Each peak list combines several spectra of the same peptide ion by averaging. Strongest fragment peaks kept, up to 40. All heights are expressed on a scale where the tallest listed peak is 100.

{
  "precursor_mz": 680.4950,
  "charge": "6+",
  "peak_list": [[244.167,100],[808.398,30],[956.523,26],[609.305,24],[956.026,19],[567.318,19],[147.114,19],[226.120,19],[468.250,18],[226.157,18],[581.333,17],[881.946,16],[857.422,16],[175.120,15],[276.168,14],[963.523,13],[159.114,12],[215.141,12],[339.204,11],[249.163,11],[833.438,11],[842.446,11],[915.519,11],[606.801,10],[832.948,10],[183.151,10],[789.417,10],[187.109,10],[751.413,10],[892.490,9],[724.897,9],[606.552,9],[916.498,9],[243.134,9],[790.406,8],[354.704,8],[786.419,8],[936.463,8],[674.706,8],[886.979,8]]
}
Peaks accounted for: 175.120 is y1, 276.168 is y2, 354.704 is b6^2, 468.250 is b8-NH3^2, 609.305 is y5, 808.398 is y7, 857.422 is b21^3, 936.463 is y8
Ranking:
* ARPFVHIMQDKDIEENYHAQFMEQALQQAGFETR: 0.60

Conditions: The sample derives from Escherichia coli. Precursor fragmentation: HCD.